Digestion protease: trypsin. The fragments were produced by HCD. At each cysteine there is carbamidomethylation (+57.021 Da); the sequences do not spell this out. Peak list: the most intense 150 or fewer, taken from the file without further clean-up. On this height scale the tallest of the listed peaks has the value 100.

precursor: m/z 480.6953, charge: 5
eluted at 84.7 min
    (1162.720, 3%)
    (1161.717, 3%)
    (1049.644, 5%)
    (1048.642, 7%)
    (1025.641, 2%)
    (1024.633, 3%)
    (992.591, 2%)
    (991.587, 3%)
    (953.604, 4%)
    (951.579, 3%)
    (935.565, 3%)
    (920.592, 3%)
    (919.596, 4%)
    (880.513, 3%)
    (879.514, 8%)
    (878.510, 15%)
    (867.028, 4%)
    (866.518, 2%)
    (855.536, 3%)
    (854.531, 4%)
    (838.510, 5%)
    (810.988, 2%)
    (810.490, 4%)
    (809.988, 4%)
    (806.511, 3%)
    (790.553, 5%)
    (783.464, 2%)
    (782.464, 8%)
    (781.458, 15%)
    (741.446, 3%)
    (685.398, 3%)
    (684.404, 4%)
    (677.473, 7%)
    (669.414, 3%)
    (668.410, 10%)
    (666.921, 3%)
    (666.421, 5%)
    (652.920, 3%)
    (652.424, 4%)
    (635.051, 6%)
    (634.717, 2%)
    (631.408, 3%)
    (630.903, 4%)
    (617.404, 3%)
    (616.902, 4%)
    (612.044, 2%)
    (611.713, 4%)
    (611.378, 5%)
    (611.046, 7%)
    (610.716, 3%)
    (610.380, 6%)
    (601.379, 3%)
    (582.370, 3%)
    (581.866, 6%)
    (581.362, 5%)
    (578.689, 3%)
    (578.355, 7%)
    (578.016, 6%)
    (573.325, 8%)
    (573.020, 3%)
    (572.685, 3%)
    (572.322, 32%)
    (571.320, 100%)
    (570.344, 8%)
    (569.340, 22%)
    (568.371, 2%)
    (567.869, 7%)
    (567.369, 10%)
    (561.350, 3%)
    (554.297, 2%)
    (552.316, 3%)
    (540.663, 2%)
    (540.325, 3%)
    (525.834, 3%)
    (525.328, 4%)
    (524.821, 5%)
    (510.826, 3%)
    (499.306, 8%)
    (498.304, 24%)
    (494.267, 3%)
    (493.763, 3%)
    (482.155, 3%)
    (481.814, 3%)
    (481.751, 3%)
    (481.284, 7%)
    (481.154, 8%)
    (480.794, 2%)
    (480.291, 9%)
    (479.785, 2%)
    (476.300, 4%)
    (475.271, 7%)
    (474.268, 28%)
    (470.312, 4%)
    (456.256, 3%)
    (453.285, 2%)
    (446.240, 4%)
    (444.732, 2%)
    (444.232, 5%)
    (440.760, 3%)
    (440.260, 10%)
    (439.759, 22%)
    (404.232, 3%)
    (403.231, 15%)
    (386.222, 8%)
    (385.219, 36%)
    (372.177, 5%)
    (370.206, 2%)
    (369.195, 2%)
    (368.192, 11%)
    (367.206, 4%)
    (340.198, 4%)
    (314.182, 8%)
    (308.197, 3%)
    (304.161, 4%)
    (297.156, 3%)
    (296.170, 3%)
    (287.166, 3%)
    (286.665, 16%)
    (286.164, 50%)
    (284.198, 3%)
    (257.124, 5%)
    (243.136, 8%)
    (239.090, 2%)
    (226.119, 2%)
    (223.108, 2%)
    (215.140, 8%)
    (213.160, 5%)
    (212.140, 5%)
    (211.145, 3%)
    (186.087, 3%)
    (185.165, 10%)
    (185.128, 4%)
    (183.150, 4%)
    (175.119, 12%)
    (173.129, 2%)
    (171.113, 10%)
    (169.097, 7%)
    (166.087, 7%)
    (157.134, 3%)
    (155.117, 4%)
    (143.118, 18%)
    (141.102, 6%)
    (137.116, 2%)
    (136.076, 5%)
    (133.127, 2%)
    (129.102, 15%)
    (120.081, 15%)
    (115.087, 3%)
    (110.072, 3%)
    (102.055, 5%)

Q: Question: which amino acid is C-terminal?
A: Arginine [R].

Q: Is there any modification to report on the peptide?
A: Modifications to report: none.

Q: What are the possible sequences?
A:
#1 KNAAIAVLEELKKLPPLPAVER (0.99)

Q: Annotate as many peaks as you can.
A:
175.12 y1
304.16 y2
403.23 y3
474.27 y4
571.32 y5
286.16 y5(2+)
684.40 y6
781.46 y7
878.51 y8
439.76 y8(2+)
991.59 y9
866.52 y15(2+)
578.02 y15(3+)
611.05 y16(3+)
951.58 y17(2+)
634.72 y17(3+)
314.18 b3
385.22 b4
498.30 b5
569.34 b6
668.41 b7
572.69 b16(3+)
610.38 b17(3+)
1048.64 b20(2+)
456.26 y4-H2O
554.30 y5-NH3
226.12 b2-NH3
296.17 b3-H2O
297.16 b3-NH3
367.21 b4-H2O
368.19 b4-NH3
552.32 b6-NH3
470.31 a5
141.10 PA-CO internal
143.12 AV-CO internal
157.13 AI-CO internal
169.10 PA internal
171.11 AV internal
183.15 LP-CO internal
185.13 AI internal
185.17 VL-CO internal
186.09 NA internal
211.15 LP internal
213.16 VL internal
215.14 LE-CO internal
243.14 LE internal
257.12 NAA internal
284.20 IAV internal
308.20 LPP internal
370.21 NAAI internal
372.18 LEE internal
102.06 immonium E
286.67 y5(2+) iso1
287.17 y5(2+) iso2
369.20 b4-NH3 iso1
386.22 b4 iso1
404.23 y3 iso1
440.26 y8(2+) iso1
440.76 y8(2+) iso2
475.27 y4 iso1
499.31 b5 iso1
570.34 b6 iso1
572.32 y5 iso1
573.02 b16(3+) iso1
573.33 y5 iso2
578.36 y15(3+) iso1
578.69 y15(3+) iso2
610.72 b17(3+) iso1
611.38 y16(3+) iso1
611.71 y16(3+) iso2
612.04 y16(3+) iso3
669.41 b7 iso1
782.46 y7 iso1
783.46 y7 iso2
867.03 y15(2+) iso1
879.51 y8 iso1
880.51 y8 iso2
992.59 y9 iso1